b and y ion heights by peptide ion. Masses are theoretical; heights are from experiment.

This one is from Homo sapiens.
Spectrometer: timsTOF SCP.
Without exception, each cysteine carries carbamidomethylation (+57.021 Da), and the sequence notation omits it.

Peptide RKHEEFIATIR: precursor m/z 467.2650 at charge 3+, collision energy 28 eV
m=288.203 i=53 = y2; m=340.677 i=62 = b5^2; m=389.251 i=79 = y3;
m=414.212 i=92 = b6^2; m=422.262 i=36 = b3; m=460.288 i=37 = y4;
m=470.754 i=100 = b7^2; m=551.305 i=38 = b4; m=573.372 i=29 = y5;
m=680.347 i=45 = b5; m=720.440 i=11 = y6; m=827.416 i=27 = b6;
m=849.483 i=20 = y7; m=1115.584 i=16 = y9

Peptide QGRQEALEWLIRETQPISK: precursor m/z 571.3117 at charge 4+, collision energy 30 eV
m=335.667 i=100 = b6^2; m=444.282 i=41 = y4; m=470.247 i=33 = b4;
m=536.311 i=50 = y9^2; m=572.340 i=96 = y5; m=592.854 i=61 = y10^2;
m=599.290 i=73 = b5; m=670.327 i=50 = b6; m=673.388 i=41 = y6;
m=685.893 i=59 = y11^2; m=750.414 i=76 = y12^2; m=806.956 i=74 = y13^2;
m=912.453 i=45 = b8

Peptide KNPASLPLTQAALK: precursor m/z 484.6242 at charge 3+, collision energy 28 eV
m=331.234 i=19 = y3; m=340.198 i=74 = b3; m=372.734 i=5 = y7^2;
m=402.271 i=55 = y4; m=411.235 i=33 = b4; m=421.261 i=74 = y8^2;
m=461.771 i=67 = b9^2; m=498.267 i=53 = b5; m=530.330 i=49 = y5;
m=611.351 i=100 = b6; m=631.377 i=91 = y6; m=653.380 i=51 = b13^2;
m=744.461 i=50 = y7; m=841.514 i=34 = y8; m=954.598 i=27 = y9

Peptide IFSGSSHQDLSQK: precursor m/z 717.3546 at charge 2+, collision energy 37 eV
m=261.160 i=42 = b2; m=275.171 i=60 = y2; m=348.192 i=25 = b3;
m=362.203 i=100 = y3; m=405.213 i=21 = b4; m=475.287 i=69 = y4;
m=492.245 i=43 = b5; m=590.314 i=43 = y5; m=716.336 i=41 = b7;
m=718.373 i=59 = y6; m=844.395 i=17 = b8; m=855.432 i=19 = y7;
m=942.464 i=40 = y8; m=959.422 i=46 = b9; m=1029.496 i=40 = y9;
m=1072.506 i=33 = b10; m=1086.517 i=19 = y10; m=1173.549 i=41 = y11;
m=1287.596 i=28 = b12; m=1320.618 i=20 = y12

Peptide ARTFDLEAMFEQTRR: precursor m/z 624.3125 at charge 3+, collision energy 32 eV
m=417.211 i=51 = b7^2; m=560.326 i=25 = y4; m=640.824 i=100 = y10^2;
m=689.369 i=28 = y5; m=698.338 i=44 = y11^2; m=822.396 i=31 = y13^2;
m=848.909 i=4 = b14^2; m=900.447 i=23 = y14^2; m=904.452 i=15 = b8;
m=967.478 i=17 = y7; m=1035.493 i=39 = b9

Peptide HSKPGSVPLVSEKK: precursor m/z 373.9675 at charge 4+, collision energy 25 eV
m=275.208 i=100 = y2; m=347.188 i=87 = b7^2; m=352.221 i=28 = y6^2;
m=353.193 i=48 = b3; m=395.714 i=91 = b8^2; m=400.747 i=45 = y7^2;
m=404.250 i=54 = y3; m=450.246 i=21 = b4; m=452.256 i=42 = b9^2;
m=491.282 i=87 = y4; m=507.267 i=32 = b5; m=545.306 i=74 = b11^2;
m=590.351 i=52 = y5; m=594.299 i=48 = b6; m=693.368 i=43 = b7;
m=703.435 i=36 = y6; m=800.488 i=46 = y7

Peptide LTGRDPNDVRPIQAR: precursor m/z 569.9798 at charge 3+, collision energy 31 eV
m=246.156 i=17 = y2; m=292.679 i=19 = y5^2; m=420.264 i=100 = y7^2;
m=435.209 i=27 = b8^2; m=487.299 i=9 = y4; m=543.289 i=30 = b5;
m=562.794 i=15 = b10^2; m=583.325 i=34 = y10^2; m=584.352 i=15 = y5;
m=640.839 i=15 = y11^2; m=731.892 i=25 = b13^2; m=754.384 i=14 = b7;
m=767.410 i=2 = b14^2; m=869.411 i=38 = b8; m=954.548 i=8 = y8

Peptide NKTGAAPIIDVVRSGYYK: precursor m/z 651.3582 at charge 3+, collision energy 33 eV
m=344.193 i=80 = b3; m=486.269 i=94 = y8^2; m=600.325 i=67 = y10^2;
m=705.393 i=93 = y12^2; m=740.912 i=30 = y13^2; m=773.394 i=23 = y6;
m=776.430 i=100 = y14^2; m=804.941 i=67 = y15^2; m=855.465 i=66 = y16^2;
m=872.462 i=34 = y7; m=971.531 i=37 = y8

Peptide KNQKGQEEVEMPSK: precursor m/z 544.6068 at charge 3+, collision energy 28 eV
m=243.145 i=40 = b2; m=331.198 i=100 = y3; m=371.204 i=18 = b3;
m=407.214 i=48 = b7^2; m=462.238 i=66 = y4; m=471.736 i=49 = b8^2;
m=499.299 i=35 = b4; m=556.320 i=42 = b5; m=585.791 i=56 = b10^2;
m=591.281 i=28 = y5; m=651.311 i=51 = b11^2; m=684.379 i=63 = b6;
m=690.349 i=54 = y6; m=743.354 i=6 = b13^2; m=752.359 i=91 = y13^2;
m=819.392 i=46 = y7; m=1041.532 i=15 = b9

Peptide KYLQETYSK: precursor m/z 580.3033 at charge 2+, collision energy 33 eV
m=292.166 i=75 = b2; m=397.208 i=30 = y3; m=405.250 i=51 = b3;
m=498.256 i=78 = y4; m=533.308 i=45 = b4; m=627.298 i=66 = y5;
m=662.351 i=26 = b5; m=755.357 i=61 = y6; m=763.398 i=30 = b6;
m=868.441 i=100 = y7; m=926.462 i=40 = b7; m=1013.494 i=40 = b8;
m=1031.504 i=94 = y8